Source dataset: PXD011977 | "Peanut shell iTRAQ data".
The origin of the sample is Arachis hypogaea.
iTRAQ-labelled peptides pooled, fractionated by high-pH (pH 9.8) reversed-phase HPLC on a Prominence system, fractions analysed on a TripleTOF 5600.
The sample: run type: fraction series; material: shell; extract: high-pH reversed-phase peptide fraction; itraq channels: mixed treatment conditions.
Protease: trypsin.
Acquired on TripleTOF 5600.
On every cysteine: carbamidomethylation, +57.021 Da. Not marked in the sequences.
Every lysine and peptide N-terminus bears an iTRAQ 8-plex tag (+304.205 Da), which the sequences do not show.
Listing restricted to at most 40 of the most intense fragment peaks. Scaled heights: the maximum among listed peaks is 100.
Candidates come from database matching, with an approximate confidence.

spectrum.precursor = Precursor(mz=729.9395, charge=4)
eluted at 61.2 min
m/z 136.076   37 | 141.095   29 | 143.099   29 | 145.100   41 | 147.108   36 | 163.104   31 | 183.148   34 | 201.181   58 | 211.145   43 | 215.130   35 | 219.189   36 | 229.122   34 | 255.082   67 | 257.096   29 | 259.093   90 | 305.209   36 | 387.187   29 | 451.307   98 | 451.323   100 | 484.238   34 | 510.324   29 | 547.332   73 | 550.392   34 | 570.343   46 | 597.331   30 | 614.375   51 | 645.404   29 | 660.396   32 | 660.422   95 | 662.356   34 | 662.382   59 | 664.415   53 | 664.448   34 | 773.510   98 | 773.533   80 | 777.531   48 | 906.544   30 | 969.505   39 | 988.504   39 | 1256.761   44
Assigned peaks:
387.187	int(LTDG)
451.323	y1
547.332	b2
550.392	y2
597.331	int(PLTDGI)
660.422	b3
773.510	b4
777.531	y4
1256.761	b9
Leading candidate: LELLPLTDGIITLDSLQINVK (confidence 0.90)
PTMs: only the fixed ones
Chemical formula: C119[13C]14H230N30[15N]2O39
Share of listed intensity explained: 29%
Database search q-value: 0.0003
Neutral mass: 2915.729 Da
Residues whose order the peaks leave open: L1-E2, P5-G9, I10-Q17, I18-N19